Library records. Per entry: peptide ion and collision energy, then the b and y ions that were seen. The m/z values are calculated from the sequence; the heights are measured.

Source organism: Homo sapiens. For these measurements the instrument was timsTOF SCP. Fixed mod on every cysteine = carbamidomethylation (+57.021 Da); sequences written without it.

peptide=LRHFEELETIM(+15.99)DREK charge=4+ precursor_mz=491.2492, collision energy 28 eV
276.155: 32.9 (y2)
404.205: 80.6 (y6++)
406.706: 51.2 (b6++)
407.251: 44.1 (b3)
432.257: 52.3 (y3)
454.729: 37.1 (y7++)
463.248: 5.3 (b7++)
519.250: 65.3 (y8++)
527.769: 60.0 (b8++)
547.283: 40.6 (y4)
554.320: 77.6 (b4)
578.293: 41.2 (b9++)
640.314: 100.0 (y10++)
683.362: 48.2 (b5)
694.319: 28.8 (y5)
807.403: 21.8 (y6)
812.405: 61.8 (b6)
908.451: 36.5 (y7)
1037.493: 46.5 (y8)

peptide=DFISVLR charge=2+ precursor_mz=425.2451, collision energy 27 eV
263.103: 18.0 (b2)
288.203: 13.8 (y2)
376.187: 13.3 (b3)
387.271: 22.2 (y3)
463.219: 19.0 (b4)
474.303: 100.0 (y4)
587.388: 75.6 (y5)
734.456: 15.0 (y6)

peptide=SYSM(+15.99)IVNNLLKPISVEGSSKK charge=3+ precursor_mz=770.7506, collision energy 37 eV
338.135: 49.3 (b3)
485.170: 40.0 (b4)
506.293: 14.3 (y5)
516.290: 100.0 (y10++)
580.338: 55.7 (y11++)
598.254: 43.6 (b5)
636.880: 63.6 (y12++)
734.404: 67.9 (y7)
807.465: 70.0 (y15++)
821.436: 74.3 (y8)
856.999: 47.1 (y16++)
913.541: 54.3 (y17++)
934.520: 69.3 (y9)
1030.575: 80.0 (y19++)
1031.573: 34.3 (y10)
1038.492: 20.0 (b9)
1159.668: 41.4 (y11)

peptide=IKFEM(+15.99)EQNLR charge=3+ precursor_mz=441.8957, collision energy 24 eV
265.656: 49.6 (y4++)
288.203: 58.2 (y2)
389.255: 32.1 (b3)
397.691: 50.4 (b6++)
402.246: 100.0 (y3)
403.695: 79.7 (y6++)
518.297: 27.6 (b4)
530.305: 37.8 (y4)
541.750: 47.6 (y8++)
605.798: 60.5 (y9++)
659.347: 28.9 (y5)
665.333: 10.6 (b5)
806.383: 22.4 (y6)
935.425: 17.1 (y7)
1082.494: 14.6 (y8)

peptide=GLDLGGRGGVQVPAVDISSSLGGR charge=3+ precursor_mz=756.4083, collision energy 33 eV
286.140: 22.9 (b3)
289.162: 30.0 (y3)
399.224: 19.5 (b4)
402.246: 11.3 (y4)
441.743: 23.1 (b10++)
456.245: 24.5 (b5)
489.278: 12.7 (y5)
495.764: 23.4 (y10++)
505.773: 53.5 (b11++)
513.267: 10.4 (b6)
555.307: 81.4 (b12++)
576.310: 27.5 (y6)
579.809: 100.0 (y12++)
603.833: 18.7 (b13++)
629.344: 22.5 (y13++)
639.352: 19.8 (b14++)
663.342: 47.1 (y7)
669.368: 20.2 (b7)
688.886: 18.9 (b15++)
693.373: 25.5 (y14++)
726.389: 6.7 (b8)
746.399: 20.9 (b16++)
776.426: 14.6 (y8)
802.941: 10.0 (b17++)
882.479: 15.1 (b10)
891.453: 21.3 (y9)
935.000: 13.8 (y20++)
990.521: 21.5 (y10)
991.543: 12.4 (y21++)
1010.538: 10.5 (b11)
1049.056: 14.6 (y22++)
1061.559: 11.3 (y11)
1109.606: 23.1 (b12)
1158.611: 14.9 (y12)
1277.696: 1.6 (b14)

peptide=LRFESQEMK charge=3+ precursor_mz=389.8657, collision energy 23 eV
407.196: 29.8 (y3)
417.261: 73.5 (b3)
527.753: 100.0 (y8++)
535.254: 50.3 (y4)
546.303: 30.5 (b4)
633.336: 26.5 (b5)
898.398: 39.7 (y7)

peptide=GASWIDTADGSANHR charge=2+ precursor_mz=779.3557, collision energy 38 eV
312.178: 37.0 (y2)
402.177: 51.5 (b4)
426.221: 57.0 (y3)
497.258: 54.5 (y4)
515.261: 46.7 (b5)
584.290: 86.1 (y5)
630.288: 59.4 (b6)
641.311: 51.5 (y6)
731.336: 72.7 (b7)
756.338: 55.2 (y7)
802.373: 42.4 (b8)
827.375: 55.8 (y8)
917.400: 29.7 (b9)
928.423: 34.5 (y9)
1043.450: 100.0 (y10)
1156.534: 30.3 (y11)

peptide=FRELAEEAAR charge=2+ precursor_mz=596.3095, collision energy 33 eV
304.177: 33.3 (b2)
317.193: 80.1 (y3)
433.219: 75.9 (b3)
446.236: 55.3 (y4)
546.303: 45.4 (b4)
575.278: 58.9 (y5)
617.341: 100.0 (b5)
646.315: 68.1 (y6)
746.383: 75.9 (b6)
759.400: 57.5 (y7)
875.426: 61.0 (b7)
888.442: 85.1 (y8)
946.463: 39.7 (b8)
1017.500: 63.1 (b9)

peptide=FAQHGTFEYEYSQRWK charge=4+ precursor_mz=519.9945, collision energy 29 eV
219.113: 23.3 (b2)
245.150: 34.4 (y3++)
309.180: 40.5 (y4++)
333.192: 41.4 (y2)
347.171: 42.0 (b3)
352.696: 35.0 (y5++)
395.188: 21.3 (b7++)
434.227: 47.5 (y6++)
484.230: 26.8 (b4)
489.293: 29.6 (y3)
498.749: 67.2 (y7++)
541.241: 48.4 (b9++)
541.252: 18.2 (b5)
580.280: 31.5 (y8++)
617.352: 43.3 (y4)
642.299: 28.0 (b6)
644.801: 20.7 (y9++)
687.293: 43.9 (b11++)
704.384: 100.0 (y5)
718.336: 17.2 (y10++)
768.859: 16.6 (y11++)
789.368: 50.0 (b7)
797.370: 19.1 (y12++)
865.900: 58.0 (y13++)
867.447: 75.5 (y6)
918.410: 51.9 (b8)
929.929: 6.4 (y14++)
996.490: 27.1 (y7)
1159.553: 17.5 (y8)

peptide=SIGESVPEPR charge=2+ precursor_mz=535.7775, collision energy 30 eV
258.145: 64.6 (b3)
387.187: 33.3 (b4)
401.214: 69.3 (y3)
498.267: 100.0 (y4)
573.288: 43.4 (b6)
597.336: 41.3 (y5)
670.341: 30.2 (b7)
684.367: 58.7 (y6)
813.410: 56.1 (y7)
870.432: 78.9 (y8)

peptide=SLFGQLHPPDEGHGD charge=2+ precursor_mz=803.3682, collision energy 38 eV
328.125: 99.2 (y3)
385.147: 48.0 (y4)
405.213: 93.6 (b4)
514.189: 70.4 (y5)
646.356: 60.0 (b6)
726.269: 32.8 (y7)
783.415: 51.2 (b7)
823.322: 100.0 (y8)
960.381: 58.4 (y9)
1073.465: 16.8 (y10)

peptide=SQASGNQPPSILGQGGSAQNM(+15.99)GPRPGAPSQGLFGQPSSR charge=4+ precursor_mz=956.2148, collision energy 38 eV
374.167: 100.0 (b4)
446.236: 7.4 (y4)
446.238: 50.0 (y8++)
582.294: 60.7 (y11++)
631.316: 46.7 (y6)
673.290: 85.3 (b7)
770.343: 52.5 (b8)
778.384: 40.2 (y7)
869.953: 95.9 (y17++)
954.428: 29.5 (b10)
1067.512: 26.2 (b11)
1180.596: 48.4 (b12)
1321.628: 35.2 (y27++)
1373.652: 7.4 (b29++)